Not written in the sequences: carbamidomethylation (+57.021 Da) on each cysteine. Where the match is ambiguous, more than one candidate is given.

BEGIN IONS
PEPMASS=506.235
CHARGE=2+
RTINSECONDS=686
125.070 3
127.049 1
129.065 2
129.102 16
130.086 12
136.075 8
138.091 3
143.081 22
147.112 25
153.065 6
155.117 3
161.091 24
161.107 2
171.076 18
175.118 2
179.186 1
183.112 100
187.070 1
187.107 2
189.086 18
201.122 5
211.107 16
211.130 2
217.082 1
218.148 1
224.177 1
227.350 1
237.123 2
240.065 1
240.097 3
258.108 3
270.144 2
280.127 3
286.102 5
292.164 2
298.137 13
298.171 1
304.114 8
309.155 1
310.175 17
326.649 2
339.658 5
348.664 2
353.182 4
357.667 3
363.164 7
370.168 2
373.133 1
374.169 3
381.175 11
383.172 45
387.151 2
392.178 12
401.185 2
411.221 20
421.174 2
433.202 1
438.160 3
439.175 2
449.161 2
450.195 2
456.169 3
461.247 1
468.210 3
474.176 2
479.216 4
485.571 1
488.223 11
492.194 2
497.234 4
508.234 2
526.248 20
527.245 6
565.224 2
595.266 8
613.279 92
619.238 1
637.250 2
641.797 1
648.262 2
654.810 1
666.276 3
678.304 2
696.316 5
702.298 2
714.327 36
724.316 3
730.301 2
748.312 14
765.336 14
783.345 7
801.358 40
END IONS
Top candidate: [Glu->pyro-Glu]-EVSTSDTYK [75%]
Observed mass: 1010.455 Da
Matched peaks:
- 129.102: y1-18
- 130.086: y1-17
- 136.075: immonium Y
- 147.112: y1
- 161.091: internal-ST-28
- 171.076: internal-ST-18
- 183.112: a2
- 187.107: internal-VS
- 189.086: internal-ST
- 211.107: b2
- 217.082: internal-DT
- 270.144: a3
- 280.127: b3-18
- 286.102: internal-TSD-18
- 292.164: y2-18
- 298.137: b3
- 304.114: internal-TSD
- 310.175: y2
- 348.664: y6-18^2
- 357.667: y6^2
- 381.175: b4-18
- 392.178: y7-18^2
- 401.185: y7^2
- 411.221: y3
- 468.210: b5-18
- 508.234: y4-18
- 526.248: y4
- 595.266: y5-18
- 613.279: y5
- 696.316: y6-18
- 714.327: y6
- 783.345: y7-18
- 801.358: y7

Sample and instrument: Sample origin: Caenorhabditis elegans. Experimental condition: material: embryos; treatment: heat stress (26 °C); extract: GFP-Trap immunoprecipitation. Proteins were cut into peptides with trypsin. The measurements used Orbitrap Exploris 480 as the mass spectrometer and HCD for fragmentation.